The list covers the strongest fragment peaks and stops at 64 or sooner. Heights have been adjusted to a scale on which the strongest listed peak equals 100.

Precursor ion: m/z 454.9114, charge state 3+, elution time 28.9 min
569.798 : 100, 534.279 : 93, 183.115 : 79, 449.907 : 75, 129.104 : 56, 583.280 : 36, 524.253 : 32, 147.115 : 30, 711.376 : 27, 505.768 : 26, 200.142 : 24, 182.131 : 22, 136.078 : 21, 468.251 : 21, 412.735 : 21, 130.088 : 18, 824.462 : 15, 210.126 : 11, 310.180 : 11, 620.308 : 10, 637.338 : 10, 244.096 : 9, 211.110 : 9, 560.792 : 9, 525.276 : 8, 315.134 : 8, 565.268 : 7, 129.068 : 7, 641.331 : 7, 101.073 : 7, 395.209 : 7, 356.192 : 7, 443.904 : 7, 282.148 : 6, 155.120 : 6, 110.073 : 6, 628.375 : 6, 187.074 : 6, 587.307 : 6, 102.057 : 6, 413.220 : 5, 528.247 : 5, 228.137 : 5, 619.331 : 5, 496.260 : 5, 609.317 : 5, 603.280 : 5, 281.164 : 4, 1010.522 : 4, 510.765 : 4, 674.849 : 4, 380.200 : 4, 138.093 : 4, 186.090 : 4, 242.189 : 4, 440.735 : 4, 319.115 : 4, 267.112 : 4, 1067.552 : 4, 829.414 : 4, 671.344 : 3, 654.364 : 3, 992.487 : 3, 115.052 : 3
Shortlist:
* LQHETILDHEK (confidence 0.90)
Chemical formula: C59H95N17O20
Calculated monoisotopic mass: 1361.6939 Da
Precursor error: +13.5 ppm
Cleavages seen: 4 of 10
Species: Carnobacterium maltaromaticum
Precursor neutral mass: 1361.712 Da
Order not fixed by the main ion series: L1-I6, H9-E10
Peak annotations: 110.073: imm(H); 130.088: y1-NH3+; 147.115: y1+; 395.209: y3-H2O+; 413.220: y3+; 528.247: y4+; 641.331: y5+

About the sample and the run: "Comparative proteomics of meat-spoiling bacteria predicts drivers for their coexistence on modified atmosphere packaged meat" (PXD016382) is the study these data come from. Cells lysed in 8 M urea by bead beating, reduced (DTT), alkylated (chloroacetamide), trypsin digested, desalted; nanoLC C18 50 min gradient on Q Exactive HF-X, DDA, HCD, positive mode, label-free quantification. Sample conditions: material: bacterial cells; medium: meat simulation medium; time: exponential growth phase. The peptides result from digestion with trypsin. Fragmentation by HCD; spectra measured on Q Exactive HF-X.